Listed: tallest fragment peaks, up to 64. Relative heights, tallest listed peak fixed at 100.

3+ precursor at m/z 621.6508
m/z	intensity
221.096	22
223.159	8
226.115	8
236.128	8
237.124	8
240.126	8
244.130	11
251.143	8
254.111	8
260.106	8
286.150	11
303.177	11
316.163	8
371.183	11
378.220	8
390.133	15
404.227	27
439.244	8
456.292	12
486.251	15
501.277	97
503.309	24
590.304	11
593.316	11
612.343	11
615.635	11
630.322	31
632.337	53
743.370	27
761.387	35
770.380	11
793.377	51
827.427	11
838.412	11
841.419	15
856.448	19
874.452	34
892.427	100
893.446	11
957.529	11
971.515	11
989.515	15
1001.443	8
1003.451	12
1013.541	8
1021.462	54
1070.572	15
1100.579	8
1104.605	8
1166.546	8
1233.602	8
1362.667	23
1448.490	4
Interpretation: IKDVSTTEPVYEPATGR, probability 90%
PTMs: none
Error: -6.2 ppm
Observed mass: 1861.931 Da
Order not fixed by the main ion series: I1-E8, A14-R17
Assignments: 501.277 (y5+); 793.377 (y7+); 874.452 (b8+); 630.322 (y6+); 404.227 (y4+); 1362.667 (b12+); 856.448 (b8-H2O+); 486.251 (b9++); 989.515 (y9+); 1070.572 (b10+); 971.515 (b9+); 316.163 (y3-NH3+); 251.143 (y5++)

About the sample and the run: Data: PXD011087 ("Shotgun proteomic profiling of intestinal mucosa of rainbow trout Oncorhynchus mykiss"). Species of origin: Oncorhynchus mykiss. Conditions of this sample: material: posterior intestinal mucosa; treatment: Yersinia ruckeri biotype 1 (CSF007-82) bath exposure; time: 3 days post exposure; extract: FASP tryptic digest. Protease used: trypsin. Spectra from TripleTOF 5600.